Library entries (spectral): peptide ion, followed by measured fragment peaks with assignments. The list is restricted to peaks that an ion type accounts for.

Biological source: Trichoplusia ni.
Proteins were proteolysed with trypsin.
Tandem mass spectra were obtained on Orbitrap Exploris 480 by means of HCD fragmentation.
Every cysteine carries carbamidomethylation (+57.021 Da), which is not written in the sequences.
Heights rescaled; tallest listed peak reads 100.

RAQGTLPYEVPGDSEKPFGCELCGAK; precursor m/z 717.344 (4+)
1266.60 9.4 "y11"; 1138.50 71.0 "y10"; 1115.59 23.2 "b10"; 1087.59 15.0 "a10"; 1041.44 8.7 "y9"
1016.52 94.9 "b9"; 988.52 15.4 "a9"; 894.38 9.7 "y8"; 887.48 24.5 "b8"; 876.39 100.0 "y16^2+"
867.39 7.0 "y16-H2O^2+"; 827.85 20.4 "y15^2+"; 741.84 7.5 "y13^2+"; 627.36 85.3 "b6"; 614.28 22.5 "internal PGDSEK"
599.36 12.8 "a6"; 584.59 69.0 "y16^3+"; 569.75 5.1 "y10^2+"; 514.27 14.1 "b5"; 489.23 6.0 "internal PYEV"
486.18 13.9 "internal PGDSE"; 435.20 6.7 "y4"; 430.24 5.4 "internal KPFG"; 390.17 33.2 "internal PYE"; 362.71 16.4 "b7^2+"
357.14 9.9 "internal PGDS"; 275.17 6.7 "y3"; 270.11 9.9 "internal PGD"; 261.12 8.3 "internal PY"; 233.13 6.9 "internal PY-CO"
136.08 6.1 "Imm-Y"; 133.04 4.9 "Imm-C(cam)"; 129.10 28.1 "y1-H2O"; 120.08 18.2 "Imm-F"
Match probability: 0.99

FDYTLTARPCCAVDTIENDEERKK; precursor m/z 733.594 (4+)
1377.67 11.7 "y11 isotope"; 1376.67 9.8 "y11"; 1359.65 4.6 "y11-NH3"; 1261.64 8.2 "y10"; 1253.60 4.3 "y21^2+"
1160.59 7.1 "y9"; 1146.54 8.1 "y19^2+"; 1047.51 38.5 "y8"; 1030.49 9.6 "y8-NH3"; 1029.50 9.5 "y8-H2O"
928.77 8.9 "y23^3+"; 918.47 20.7 "y7"; 890.43 15.1 "y22^3+"; 836.41 41.4 "y21^3+ isotope"; 836.07 24.7 "y21^3+"
804.42 8.7 "y6"; 802.72 32.8 "y20^3+ isotope"; 802.39 19.8 "y20^3+"; 764.70 25.8 "y19^3+"; 738.37 4.8 "y12^2+"
731.01 8.7 "y18^3+"; 689.40 7.3 "y5"; 688.83 6.4 "y11^2+"; 631.32 9.5 "y10^2+"; 580.80 4.8 "y9^2+"
560.35 5.1 "y4"; 527.22 4.3 "b4"; 524.26 6.0 "y8^2+"; 509.20 5.4 "b4-H2O"; 459.74 5.5 "y7^2+"
431.31 6.1 "y3"; 426.16 7.6 "b3"; 265.12 12.5 "internal YT"; 263.10 43.0 "b2"; 247.11 4.3 "internal YT-H2O"
237.12 10.6 "internal YT-CO"; 235.11 35.9 "a2"; 215.14 8.5 "internal TL"; 187.14 11.1 "internal TL-CO"; 147.11 6.8 "y1"
136.08 75.2 "Imm-Y"; 130.09 4.3 "y1-NH3"; 129.10 6.5 "y1-H2O"; 120.08 100.0 "Imm-F"
Match probability: 0.99

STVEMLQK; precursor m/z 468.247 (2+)
747.41 100.0 "y6"; 648.34 81.8 "y5"; 630.33 23.5 "y5-H2O"; 519.30 44.8 "y4"; 473.24 9.7 "internal VEML"
399.19 8.1 "b4-H2O"; 388.26 32.0 "y3"; 360.16 20.6 "internal VEM"; 275.17 23.7 "y2"; 270.15 27.0 "b3-H2O"
261.09 16.0 "internal EM"; 258.14 34.7 "y2-NH3"; 257.16 19.2 "y2-H2O"; 242.15 24.7 "internal LQ"; 229.12 34.4 "internal VE"
201.12 40.3 "internal TV"; 189.09 60.8 "b2"; 183.11 9.8 "internal TV-H2O"; 173.13 30.7 "internal TV-CO"; 171.08 22.5 "b2-H2O"
161.09 77.6 "a2"; 147.11 40.2 "y1"; 130.09 28.6 "y1-NH3"; 129.10 48.2 "y1-H2O"
Match probability: 0.99

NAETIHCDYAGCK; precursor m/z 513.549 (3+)
1010.38 49.9 "y8"; 873.32 72.2 "y7"; 713.30 53.3 "y6"; 712.80 14.1 "y12^2+"; 677.28 10.7 "y11^2+"
668.28 26.7 "y11-H2O^2+"; 612.76 38.1 "y10^2+"; 598.27 36.9 "y5"; 562.24 26.2 "y9^2+"; 505.69 100.0 "y8^2+"
435.20 42.1 "y4"; 413.12 14.7 "internal HCD"; 364.17 63.4 "y3"; 307.14 47.8 "y2"; 201.09 12.9 "internal AE"
186.09 14.7 "b2"; 169.06 28.6 "b2-NH3"; 158.09 76.9 "a2"; 147.11 38.7 "y1"; 136.08 59.0 "Imm-Y"
133.04 36.7 "Imm-C(cam)"; 130.09 34.3 "y1-NH3"; 129.10 48.5 "y1-H2O"
Match probability: 0.99